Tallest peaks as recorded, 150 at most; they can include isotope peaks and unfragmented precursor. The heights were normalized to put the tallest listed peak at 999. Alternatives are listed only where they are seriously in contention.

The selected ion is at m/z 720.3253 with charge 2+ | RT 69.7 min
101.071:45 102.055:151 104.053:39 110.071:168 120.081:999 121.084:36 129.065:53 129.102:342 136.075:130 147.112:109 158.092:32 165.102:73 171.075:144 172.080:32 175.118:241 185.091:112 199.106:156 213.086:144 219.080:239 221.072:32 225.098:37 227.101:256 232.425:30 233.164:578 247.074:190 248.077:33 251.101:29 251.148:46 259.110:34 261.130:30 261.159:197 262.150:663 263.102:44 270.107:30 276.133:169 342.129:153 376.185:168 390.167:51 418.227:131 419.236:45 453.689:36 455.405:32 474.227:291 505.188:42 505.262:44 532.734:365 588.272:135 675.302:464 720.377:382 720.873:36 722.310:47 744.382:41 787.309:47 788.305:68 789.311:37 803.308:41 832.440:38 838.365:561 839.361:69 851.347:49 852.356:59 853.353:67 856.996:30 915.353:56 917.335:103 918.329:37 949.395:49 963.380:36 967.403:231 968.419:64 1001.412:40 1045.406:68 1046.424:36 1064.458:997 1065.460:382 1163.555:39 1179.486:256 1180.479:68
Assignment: LFDPEYSNPDSR, 0.99
Elemental formula: C63H90N16O23; Calculated monoisotopic mass: 1438.6365 Da; Mass error: -0.3 ppm; Intensity explained: 69%; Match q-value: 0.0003; Protein: SANT and BTB domain regulator of class switch recombination (Sanbr, Q68FF0); Species: Mus musculus
Labelled peaks: y1 = 175.118 | y2 = 262.150 | y4 = 474.227 | y5 = 588.272 | y6 = 675.302 | y7 = 838.365 | y8 = 967.403 | y9 = 1064.458 | y9^2 = 532.734 | y10 = 1179.486 | b2 = 261.159 | b3 = 376.185 | y1-NH3 = 158.092 | b8-NH3 = 949.395 | a2 = 233.164 | DP-CO internal = 185.091 | PE-CO internal = 199.106 | DP internal = 213.086 | PE internal = 227.101 | YS internal = 251.101 | FD internal = 263.102 | DPE internal = 342.129 | PEY internal = 390.167 | DPEY internal = 505.188 | immonium E = 102.055 | immonium F = 120.081 | immonium Y = 136.075 | immonium F isotope = 121.084 | y9 isotope = 1065.460 | y10 isotope = 1180.479

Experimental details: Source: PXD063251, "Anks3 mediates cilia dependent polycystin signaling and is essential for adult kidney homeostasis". The sample material stems from Mus musculus. Recorded for this sample: strain: Pkd1 flox/flox; Pax8rtTA; TetOCre; material: primary kidney cell culture; extract: anti-Anks3 immunoprecipitate, 75 kDa gel band. Enzyme: trypsin. Measurements were performed with Q Exactive Plus as the instrument.